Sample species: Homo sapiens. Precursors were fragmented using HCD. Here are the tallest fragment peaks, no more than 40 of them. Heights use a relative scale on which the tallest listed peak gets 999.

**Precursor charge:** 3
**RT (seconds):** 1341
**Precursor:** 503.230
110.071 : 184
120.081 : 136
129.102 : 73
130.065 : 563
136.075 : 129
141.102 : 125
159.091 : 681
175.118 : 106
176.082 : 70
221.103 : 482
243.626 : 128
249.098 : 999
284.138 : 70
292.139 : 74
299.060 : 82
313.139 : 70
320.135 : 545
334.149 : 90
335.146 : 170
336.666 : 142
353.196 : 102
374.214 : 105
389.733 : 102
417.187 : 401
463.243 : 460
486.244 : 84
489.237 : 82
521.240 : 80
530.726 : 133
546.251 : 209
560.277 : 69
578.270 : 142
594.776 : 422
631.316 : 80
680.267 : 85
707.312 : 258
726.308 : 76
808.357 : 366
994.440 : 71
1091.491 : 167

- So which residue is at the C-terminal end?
  K, lysine.

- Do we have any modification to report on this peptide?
  Yes, the peptide bears cyclisation to pyroglutamate on the N-terminus and carbamidomethylation on C10.

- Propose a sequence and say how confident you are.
  [-17.0265]-QHAPPWTEDC[+57.0215]RK [near certain, 99%]

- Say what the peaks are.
  110.071: immonium H
129.102: y(1)-H2O
159.091: immonium W
221.103: a(2)
249.098: b(2)
284.138: PW internal
292.139: a(3)
320.135: b(3)
417.187: b(4)
463.243: y(3)
546.251: y(8)(2+)
578.270: y(4)
594.776: y(9)(2+)
707.312: y(5)
726.308: PPWTED internal
808.357: y(6)
994.440: y(7)
1091.491: y(8)

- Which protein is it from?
  Acid ceramidase (ASAH1, Q13510), residues 22 to 33.

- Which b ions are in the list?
  b2, b3 and b4.